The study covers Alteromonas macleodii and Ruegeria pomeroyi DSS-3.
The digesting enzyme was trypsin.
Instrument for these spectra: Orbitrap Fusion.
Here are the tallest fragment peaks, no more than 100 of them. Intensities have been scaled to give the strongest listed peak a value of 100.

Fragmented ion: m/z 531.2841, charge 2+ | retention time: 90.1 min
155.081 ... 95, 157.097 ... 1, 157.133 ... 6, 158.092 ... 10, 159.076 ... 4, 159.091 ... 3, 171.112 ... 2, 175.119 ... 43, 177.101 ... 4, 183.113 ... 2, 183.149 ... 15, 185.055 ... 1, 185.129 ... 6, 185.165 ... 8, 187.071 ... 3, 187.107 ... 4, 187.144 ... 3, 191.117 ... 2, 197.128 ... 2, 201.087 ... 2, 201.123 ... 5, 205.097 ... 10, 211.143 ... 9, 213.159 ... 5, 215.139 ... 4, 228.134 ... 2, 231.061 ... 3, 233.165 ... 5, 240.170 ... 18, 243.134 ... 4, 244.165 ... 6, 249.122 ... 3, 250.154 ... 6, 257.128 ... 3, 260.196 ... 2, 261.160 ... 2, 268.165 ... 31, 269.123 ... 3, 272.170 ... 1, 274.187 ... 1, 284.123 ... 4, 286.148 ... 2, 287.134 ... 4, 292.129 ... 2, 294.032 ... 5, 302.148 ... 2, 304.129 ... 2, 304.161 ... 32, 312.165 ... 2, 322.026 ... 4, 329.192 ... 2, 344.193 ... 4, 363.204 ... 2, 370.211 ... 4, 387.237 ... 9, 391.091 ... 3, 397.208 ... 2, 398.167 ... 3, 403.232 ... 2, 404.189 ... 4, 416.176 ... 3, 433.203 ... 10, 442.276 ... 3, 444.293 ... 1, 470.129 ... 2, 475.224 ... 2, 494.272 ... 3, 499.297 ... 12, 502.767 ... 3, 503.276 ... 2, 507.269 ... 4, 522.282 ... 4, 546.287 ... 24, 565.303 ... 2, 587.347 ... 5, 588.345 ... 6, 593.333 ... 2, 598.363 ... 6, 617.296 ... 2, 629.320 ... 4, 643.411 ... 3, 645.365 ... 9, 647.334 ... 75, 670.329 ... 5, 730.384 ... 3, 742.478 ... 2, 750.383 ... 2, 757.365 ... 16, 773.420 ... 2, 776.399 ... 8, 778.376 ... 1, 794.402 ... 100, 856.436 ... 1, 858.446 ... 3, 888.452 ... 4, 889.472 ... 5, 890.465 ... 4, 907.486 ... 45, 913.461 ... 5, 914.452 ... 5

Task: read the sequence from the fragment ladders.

The neutral mass is 1060.554 Da for the 2+ precursor at m/z 531.2841.

Reading the y ions from the C-terminus, with water plus a proton (19.018) as the start:
y1 175.119: +156.101 = R
y2 304.161: +129.042 = E
y3 433.203: +129.042 = E
y4 546.287: +113.084 = L/I
y5 647.334: +101.047 = T
y6 794.402: +147.068 = F
y7 907.486: +113.084 = L/I
Last y ion to whole peptide (MH+): 154.07 = a gap, perhaps G + P

b ladder (N-terminus first), start = proton (1.007):
b2 155.081: +154.074 = a gap, perhaps G + P
b3 268.165: +113.084 = L/I

From these steps alone: [154.074]LFTLEER. Read L as L or I.

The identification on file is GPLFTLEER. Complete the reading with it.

GP weighs 154.074, for the gap of 154.074.
Calculated mass 1060.555 Da; observed 1060.554 Da.

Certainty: 99%
Ion assignments: 175.119 y1, 304.161 y2, 433.203 y3, 546.287 y4, 647.334 y5, 794.402 y6, 907.486 y7, 155.081 b2, 268.165 b3, 158.092 y1-NH3, 286.148 y2-H2O, 287.134 y2-NH3, 416.176 y3-NH3, 629.320 y5-H2O, 776.399 y6-H2O, 889.472 y7-H2O, 890.465 y7-NH3, 250.154 b3-H2O, 240.170 a3, 522.282 prec-H2O^2+, 183.149 int(PL-CO), 187.144 int(TL-CO), 197.128 int(TL-H2O), 211.143 int(PL), 215.139 int(TL), 233.165 int(LF-CO), 243.134 int(LE), 249.122 int(FT), 261.160 int(LF)